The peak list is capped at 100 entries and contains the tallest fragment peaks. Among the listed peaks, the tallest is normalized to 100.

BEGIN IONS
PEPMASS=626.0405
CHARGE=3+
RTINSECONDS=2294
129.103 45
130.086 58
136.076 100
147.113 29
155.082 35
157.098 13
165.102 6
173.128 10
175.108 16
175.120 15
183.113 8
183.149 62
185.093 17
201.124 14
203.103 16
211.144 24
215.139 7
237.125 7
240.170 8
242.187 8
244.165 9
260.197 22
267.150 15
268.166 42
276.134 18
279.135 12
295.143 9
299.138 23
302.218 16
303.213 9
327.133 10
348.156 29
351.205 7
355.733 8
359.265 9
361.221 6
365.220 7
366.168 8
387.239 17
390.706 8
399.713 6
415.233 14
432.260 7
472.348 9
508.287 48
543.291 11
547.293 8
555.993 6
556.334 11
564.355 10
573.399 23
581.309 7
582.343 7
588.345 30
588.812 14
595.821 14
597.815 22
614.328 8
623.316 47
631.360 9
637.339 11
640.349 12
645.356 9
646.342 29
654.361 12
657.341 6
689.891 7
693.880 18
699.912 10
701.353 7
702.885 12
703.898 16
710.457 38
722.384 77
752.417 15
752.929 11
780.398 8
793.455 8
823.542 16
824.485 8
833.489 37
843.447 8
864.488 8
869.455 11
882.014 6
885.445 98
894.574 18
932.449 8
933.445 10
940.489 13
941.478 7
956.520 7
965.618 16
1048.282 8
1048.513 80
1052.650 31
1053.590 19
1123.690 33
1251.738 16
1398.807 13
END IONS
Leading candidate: LPPGLFQASAALHTLVLK
Posterior probability: 99%
Chemical formula: C89H146N22O22 | Calculated monoisotopic mass: 1875.0982 Da | Error: +0.8 ppm | Share of listed intensity explained: 38% | Backbone bonds with an ion: 16 of 17 | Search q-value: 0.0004 | Measured neutral mass: 1875.100 Da | Stretches of unproven order: P3-G4
Peak annotations: 129.103: y1-H2O, 130.086: y1-NH3, 147.113: y1, 183.149: a2, 211.144: b2, 242.187: y2-H2O, 260.197: y2, 268.166: int(PGL), 355.733: y6++, 359.265: y3, 365.220: b4, 415.233: int(PGLF), 472.348: y4, 543.291: int(PGLFQ), 555.993: y16+++, 573.399: y5, 588.345: y17+++, 614.328: int(PGLFQA), 640.349: int(PPGLFQ), 693.880: b14-H2O++, 699.912: y13++, 702.885: b14++, 710.457: y6, 823.542: y7, 824.485: y16-H2O++, 833.489: y16++, 882.014: y17++, 894.574: y8, 965.618: y9, 1052.650: y10, 1053.590: b11, 1123.690: y11, 1251.738: y12, 1398.807: y13
Looks chimeric with: TTYYVDFSVR/2 at m/z 625.81, with 175.120: y1, 203.103: b2, 361.221: y3, 366.168: b3, 508.287: y4, 623.316: y5, 722.384: y6, 885.445: y7, 1048.513: y8

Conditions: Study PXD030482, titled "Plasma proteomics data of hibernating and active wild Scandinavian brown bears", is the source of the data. The sample analysed here came from Ursus arctos arctos. Plasma proteomics of wild subadult Scandinavian brown bears sampled during hibernation (winter) and in the active state (summer). Paired winter and summer samples from the same bears allow identification of proteins linked to hibernation physiology. Recorded for this sample: material: blood plasma (EDTA); extract: 50K MWCO filter permeate. Protease for the digest: trypsin. Note that the data were acquired on Q Exactive HF with HCD fragmentation.